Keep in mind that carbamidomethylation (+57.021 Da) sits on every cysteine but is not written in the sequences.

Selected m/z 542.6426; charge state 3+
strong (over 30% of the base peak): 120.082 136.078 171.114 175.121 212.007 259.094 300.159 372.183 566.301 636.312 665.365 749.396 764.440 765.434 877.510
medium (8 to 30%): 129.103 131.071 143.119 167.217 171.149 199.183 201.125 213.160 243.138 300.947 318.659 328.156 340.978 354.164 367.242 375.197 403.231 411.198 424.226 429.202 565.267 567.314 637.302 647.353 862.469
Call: PDPPSAAILVVYLDR (very high)
PTMs: none; Molecular formula: C75H120N18O22; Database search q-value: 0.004; Order not fixed by the main ion series: P1-A6, L13-D14
Annotated peaks: y1 +R (175.121), y3 +LD (403.231), y4 +Y (566.301), y5 +V (665.365), y6 +V (764.440), y7 +L (877.510), b6 (565.267), b7 +A (636.312), b8 +I (749.396), b9 +L (862.469), y5-H2O (647.353), int LV (213.160), imm(Y) (136.078)

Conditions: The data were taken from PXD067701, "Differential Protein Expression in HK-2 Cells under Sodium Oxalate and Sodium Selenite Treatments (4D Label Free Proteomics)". Sample source (organism): Homo sapiens. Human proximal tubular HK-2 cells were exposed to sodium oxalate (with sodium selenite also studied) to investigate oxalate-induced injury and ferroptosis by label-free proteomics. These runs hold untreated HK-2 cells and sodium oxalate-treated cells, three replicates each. The sample: strain: HK-2; material: cells. Peptides were generated by digestion with trypsin. Mass spectrometer Q Exactive, fragmentation HCD.